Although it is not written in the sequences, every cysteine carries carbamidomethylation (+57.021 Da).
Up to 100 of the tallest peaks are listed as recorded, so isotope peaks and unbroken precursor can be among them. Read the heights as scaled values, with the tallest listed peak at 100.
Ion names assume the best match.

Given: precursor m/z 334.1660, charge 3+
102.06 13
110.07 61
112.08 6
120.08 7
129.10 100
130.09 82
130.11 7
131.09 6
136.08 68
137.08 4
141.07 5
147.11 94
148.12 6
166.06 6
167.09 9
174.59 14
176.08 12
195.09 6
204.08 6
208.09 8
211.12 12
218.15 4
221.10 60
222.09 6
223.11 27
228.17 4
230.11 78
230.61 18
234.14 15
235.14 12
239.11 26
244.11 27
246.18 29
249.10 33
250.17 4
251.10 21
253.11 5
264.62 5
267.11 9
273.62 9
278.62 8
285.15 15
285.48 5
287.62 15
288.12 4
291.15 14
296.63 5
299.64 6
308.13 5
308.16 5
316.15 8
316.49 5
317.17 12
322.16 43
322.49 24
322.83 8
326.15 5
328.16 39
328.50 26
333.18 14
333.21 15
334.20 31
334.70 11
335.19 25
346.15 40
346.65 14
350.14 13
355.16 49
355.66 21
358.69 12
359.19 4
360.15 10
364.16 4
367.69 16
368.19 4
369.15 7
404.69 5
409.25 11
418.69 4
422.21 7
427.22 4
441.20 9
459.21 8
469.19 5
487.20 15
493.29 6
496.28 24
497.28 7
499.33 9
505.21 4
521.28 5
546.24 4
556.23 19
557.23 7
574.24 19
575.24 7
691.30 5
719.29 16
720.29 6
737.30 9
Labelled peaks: y1 +K (147.11), y2 +V (246.18), y3 +Y (409.25), y4 +S (496.28), y5 2+ +H (317.17), y6 2+ +T (367.69), y7 3+ +H (291.15), b2 +EH (267.11), b4 +TH (505.21), b4 2+ (253.11), b5 2+ +S (296.63), y1-H2O (129.10), y1-NH3 (130.09), y2-H2O (228.17), y5-H2O 2+ (308.16), y6-H2O 2+ (358.69), y7-H2O 2+ (427.22), b2-H2O (249.10), b3-H2O (350.14), b4-H2O (487.20), b4-H2O 2+ (244.11), b5-H2O (574.24), b5-H2O 2+ (287.62), b6-H2O (737.30), b6-H2O 2+ (369.15), b7-H2O 2+ (418.69), a1 (102.06), a2 (239.11), parent-H2O 3+ (328.16), internal SY-CO (223.11), internal SY (251.10), internal THS-H2O (308.13), internal THS (326.15), immonium H (110.07), immonium Y (136.08), y1-H2O isotope (130.11), y1-NH3 isotope (131.09), immonium Y isotope (137.08), y1 isotope (148.12), b5-H2O 2+ isotope (288.12), parent-H2O 3+ isotope (328.50), y6-H2O 2+ isotope (359.19), y6 2+ isotope (368.19), y4 isotope (497.28), b5-H2O isotope (575.24)
Interpretation: EHTHSYVK
Estimated probability: 0.99
Modified residues: none
Calculated monoisotopic mass: 999.4774 Da
Error: -1.2 ppm
Share of listed intensity explained: 54%
Neutral mass: 999.476 Da

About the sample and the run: The sample originates from Homo sapiens. Sample details: material: colorectal tissue, microdissected cells (FFPE); clinical group: adenoma. Digestion protease: trypsin. Fragmentation by HCD.